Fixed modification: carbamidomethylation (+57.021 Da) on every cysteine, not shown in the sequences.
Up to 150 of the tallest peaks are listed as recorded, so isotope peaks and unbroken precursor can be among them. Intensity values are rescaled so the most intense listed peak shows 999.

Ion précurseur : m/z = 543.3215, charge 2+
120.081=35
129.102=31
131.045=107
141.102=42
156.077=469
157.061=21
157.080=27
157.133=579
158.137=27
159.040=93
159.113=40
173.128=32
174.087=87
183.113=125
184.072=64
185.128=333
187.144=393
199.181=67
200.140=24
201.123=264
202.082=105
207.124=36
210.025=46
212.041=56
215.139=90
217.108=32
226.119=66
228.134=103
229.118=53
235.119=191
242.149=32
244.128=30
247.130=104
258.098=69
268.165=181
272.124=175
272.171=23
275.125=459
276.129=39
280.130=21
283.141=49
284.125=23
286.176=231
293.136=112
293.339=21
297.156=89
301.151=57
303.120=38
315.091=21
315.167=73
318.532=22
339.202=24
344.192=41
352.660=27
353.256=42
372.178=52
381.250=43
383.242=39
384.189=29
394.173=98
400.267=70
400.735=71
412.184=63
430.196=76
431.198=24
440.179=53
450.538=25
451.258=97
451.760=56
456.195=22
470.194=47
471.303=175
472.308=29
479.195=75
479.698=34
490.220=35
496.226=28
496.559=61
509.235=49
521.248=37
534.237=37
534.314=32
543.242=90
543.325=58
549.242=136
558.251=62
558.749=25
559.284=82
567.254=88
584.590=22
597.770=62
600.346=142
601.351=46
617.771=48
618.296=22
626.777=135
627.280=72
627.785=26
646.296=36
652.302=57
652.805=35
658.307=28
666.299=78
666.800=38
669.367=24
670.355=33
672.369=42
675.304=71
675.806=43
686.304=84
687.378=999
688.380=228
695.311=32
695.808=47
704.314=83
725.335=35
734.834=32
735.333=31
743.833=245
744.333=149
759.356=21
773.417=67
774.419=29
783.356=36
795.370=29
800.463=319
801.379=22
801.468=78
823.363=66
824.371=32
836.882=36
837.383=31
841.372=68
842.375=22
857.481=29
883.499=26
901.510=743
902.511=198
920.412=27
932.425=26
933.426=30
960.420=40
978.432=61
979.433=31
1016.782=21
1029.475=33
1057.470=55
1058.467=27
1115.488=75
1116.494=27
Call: AITISEAPRK 99%
Formula: C47H84N14O15 | Calculated mass: 1084.6241 Da | Precursor mass error: +4.0 ppm | Intensity explained: 38% | Backbone bonds with an ion: 6 of 9 | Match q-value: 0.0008 | Organism: Trichoplusia ni | Residues the ladder does not order: A1-I2, P8-K10
Peak identities: 400.267 -> y3 | 471.303 -> y4 | 600.346 -> y5 | 687.378 -> y6 | 344.192 -> y6^2 | 800.463 -> y7 | 400.735 -> y7^2 | 901.510 -> y8 | 451.258 -> y8^2 | 185.128 -> b2 | 286.176 -> b3 | 129.102 -> y1-H2O | 383.242 -> y3-NH3 | 669.367 -> y6-H2O | 670.355 -> y6-NH3 | 883.499 -> y8-H2O | 268.165 -> b3-H2O | 381.250 -> b4-H2O | 157.133 -> a2 | 534.314 -> precursor-H2O^2 | 158.137 -> a2 isotope | 451.760 -> y8^2 isotope | 472.308 -> y4 isotope | 601.351 -> y5 isotope | 688.380 -> y6 isotope | 801.468 -> y7 isotope | 902.511 -> y8 isotope

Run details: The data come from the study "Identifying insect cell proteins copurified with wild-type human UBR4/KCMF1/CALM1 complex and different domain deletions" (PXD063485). Sample origin: Trichoplusia ni. Sample details: strain: High Five cells; material: purified recombinant human UBR4/KCMF1/CALM1 complex with copurified insect proteins; extract: HisTrap affinity and size-exclusion purification. The digestion used trypsin. For these measurements the instrument was Orbitrap Exploris 480 and fragmentation was done by HCD.